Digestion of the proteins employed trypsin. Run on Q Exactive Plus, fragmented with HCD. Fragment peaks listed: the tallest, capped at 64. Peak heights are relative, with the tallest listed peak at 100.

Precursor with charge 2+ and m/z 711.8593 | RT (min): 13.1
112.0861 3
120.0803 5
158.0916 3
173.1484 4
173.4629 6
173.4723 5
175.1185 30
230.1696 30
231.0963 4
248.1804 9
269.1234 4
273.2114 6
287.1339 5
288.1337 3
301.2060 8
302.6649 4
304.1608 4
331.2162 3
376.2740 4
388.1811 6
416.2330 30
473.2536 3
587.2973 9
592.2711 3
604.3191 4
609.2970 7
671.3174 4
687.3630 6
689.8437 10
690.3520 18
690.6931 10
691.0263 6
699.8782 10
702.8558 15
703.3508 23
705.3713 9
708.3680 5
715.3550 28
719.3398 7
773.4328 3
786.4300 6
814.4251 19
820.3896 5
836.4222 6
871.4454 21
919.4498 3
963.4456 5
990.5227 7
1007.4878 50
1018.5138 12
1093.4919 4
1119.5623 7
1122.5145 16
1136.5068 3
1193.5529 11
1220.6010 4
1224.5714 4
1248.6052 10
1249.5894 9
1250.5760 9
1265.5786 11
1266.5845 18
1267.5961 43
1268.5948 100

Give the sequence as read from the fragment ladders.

From precursor m/z 711.8593 and charge 2+, the neutral mass comes to 1421.704 Da.

y ladder as read from the C-terminus, with water plus a proton (19.018) as the base:
y1 175.1185: +156.1007 = R
y2 304.1608: +129.0423 = E
y(n) 609.2970: +305.1362 = an open gap
y(n) 708.3680: +99.0710 = V
y(n) 836.4222: +128.0542 = Q
y(n) 1007.4878: +171.0656 = possibly G + N
y(n) 1122.5145: +115.0267 = tentatively D
End of the y ladder to MH+: 300.20 = A with the terminal +229.16

b-ion ladder, read starting at the N-terminus, from a single proton (1.007):
b1 301.2060: +300.1987 = A with the terminal +229.16
b2 416.2330: +115.0270 = tentatively D
b3 473.2536: +57.0206 = G
b4 587.2973: +114.0437 = N
b5 715.3550: +128.0577 = Q
b6 814.4251: +99.0701 = V
b7 871.4454: +57.0203 = G
b8 1018.5138: +147.0684 = F
b9 1119.5623: +101.0485 = T
b10 1248.6052: +129.0429 = E
From: last b ion; to: whole peptide (MH+ - H2O); difference: 156.10 = R

Sequence with mass gaps: (tmt)-A{115.0270}GNQVGFTER.

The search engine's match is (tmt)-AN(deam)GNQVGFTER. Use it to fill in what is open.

The gap of 115.0270 is N(deam), calculated 115.027.
Its calculated mass is 1421.710 Da, and the precursor gives 1421.704.

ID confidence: very strong, 99%
Ions assigned:
112.0861	imm R-NH3
120.0803	imm F
158.0916	y1-NH3
175.1185	y1
230.1696	whole tag
231.0963	TE internal
273.2114	a1
287.1339	y2-NH3
301.2060	b1
304.1608	y2
388.1811	y3-NH3
416.2330	b2
473.2536	b3
587.2973	b4
592.2711	y5-NH3
609.2970	y5
687.3630	a5
690.3520	y6-H2O
702.8558	prec-H2O^2+
703.3508	prec-NH3^2+
708.3680	y6
715.3550	b5
786.4300	a6
814.4251	b6
836.4222	y7
871.4454	b7
990.5227	a8
1007.4878	y9
1018.5138	b8
1119.5623	b9
1122.5145	y10
1220.6010	a10
1248.6052	b10